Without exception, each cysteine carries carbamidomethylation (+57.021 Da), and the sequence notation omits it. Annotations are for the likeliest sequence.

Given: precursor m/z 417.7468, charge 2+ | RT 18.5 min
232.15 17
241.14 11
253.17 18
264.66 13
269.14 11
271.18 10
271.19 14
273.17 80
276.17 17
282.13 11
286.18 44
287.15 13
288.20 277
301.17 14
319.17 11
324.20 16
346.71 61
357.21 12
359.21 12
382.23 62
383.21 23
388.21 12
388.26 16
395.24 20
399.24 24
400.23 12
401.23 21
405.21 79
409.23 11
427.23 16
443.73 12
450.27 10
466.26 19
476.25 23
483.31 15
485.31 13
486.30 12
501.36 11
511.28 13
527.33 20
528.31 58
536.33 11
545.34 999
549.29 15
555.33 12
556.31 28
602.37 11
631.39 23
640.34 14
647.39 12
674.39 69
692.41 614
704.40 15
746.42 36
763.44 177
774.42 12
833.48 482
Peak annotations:
  288.20 y(2)
  545.34 y(4)
  273.17 y(4)^2+
  692.41 y(5)
  346.71 y(5)^2+
  763.44 y(6)
  382.23 y(6)^2+
  399.24 y(3)-H2O
  527.33 y(4)-H2O
  528.31 y(4)-NH3
  264.66 y(4)-NH3^2+
  674.39 y(5)-H2O
  746.42 y(6)-NH3
  400.23 b(4)-H2O
  409.23 precursor-NH3^2+
  476.25 int. AFKE
Proposed peptide: AAFKELR
Confidence in the match: high, 98%
Chemical formula: C38H63N11O10; Monoisotopic mass: 833.4759 Da; Error: +3.7 ppm; Share of listed intensity explained: 69%; Cleavages seen: 4 of 6; From protein: Elongation factor G (fusA, B8H414); Protein's organism: Caulobacter vibrioides; Observed mass: 833.479 Da

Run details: Origin (species): Caulobacter vibrioides NA1000. Recorded for this sample: strain: NA1000; material: whole cells. Digested with trypsin. Tandem mass spectra were obtained on timsTOF Pro.